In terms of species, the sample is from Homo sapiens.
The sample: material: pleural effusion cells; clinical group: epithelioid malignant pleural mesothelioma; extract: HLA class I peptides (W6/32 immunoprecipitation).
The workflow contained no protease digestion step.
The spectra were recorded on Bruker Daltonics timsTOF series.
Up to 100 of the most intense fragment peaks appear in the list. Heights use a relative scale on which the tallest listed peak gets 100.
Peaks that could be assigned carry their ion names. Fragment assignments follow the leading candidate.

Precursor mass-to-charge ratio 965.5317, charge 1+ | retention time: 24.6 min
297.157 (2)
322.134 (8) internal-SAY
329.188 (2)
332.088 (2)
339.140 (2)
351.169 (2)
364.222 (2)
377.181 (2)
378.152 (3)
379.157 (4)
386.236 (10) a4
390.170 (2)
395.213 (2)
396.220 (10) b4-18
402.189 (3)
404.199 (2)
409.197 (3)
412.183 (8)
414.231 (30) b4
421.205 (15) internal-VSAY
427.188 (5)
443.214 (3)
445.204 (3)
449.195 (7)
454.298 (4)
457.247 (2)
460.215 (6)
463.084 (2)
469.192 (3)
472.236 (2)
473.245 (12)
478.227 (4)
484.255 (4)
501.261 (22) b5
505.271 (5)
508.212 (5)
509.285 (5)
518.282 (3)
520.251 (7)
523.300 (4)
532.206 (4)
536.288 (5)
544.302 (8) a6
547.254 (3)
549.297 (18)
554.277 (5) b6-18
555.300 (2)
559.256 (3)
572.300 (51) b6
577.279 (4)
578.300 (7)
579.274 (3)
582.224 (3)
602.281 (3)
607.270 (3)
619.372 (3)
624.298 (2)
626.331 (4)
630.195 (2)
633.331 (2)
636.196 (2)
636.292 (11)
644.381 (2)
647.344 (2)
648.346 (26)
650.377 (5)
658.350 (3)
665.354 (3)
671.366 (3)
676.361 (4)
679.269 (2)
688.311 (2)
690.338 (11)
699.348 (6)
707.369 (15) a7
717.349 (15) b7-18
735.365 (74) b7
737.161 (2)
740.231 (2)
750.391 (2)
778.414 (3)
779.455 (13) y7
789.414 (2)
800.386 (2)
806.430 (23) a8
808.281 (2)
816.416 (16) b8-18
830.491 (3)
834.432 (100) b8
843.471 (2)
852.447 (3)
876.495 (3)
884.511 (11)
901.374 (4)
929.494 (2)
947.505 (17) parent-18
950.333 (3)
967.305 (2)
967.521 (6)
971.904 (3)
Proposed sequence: GEKVSAYVL
Conf.: 0.99
Mods: none; Theoretical neutral mass: 964.5229 Da; Error: +1.5 ppm; Intensity explained: 56%; Backbone bonds with an ion: 6 of 8; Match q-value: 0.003; Observed mass: 964.524 Da; Residues whose order the peaks leave open: G1-E2, K3-V4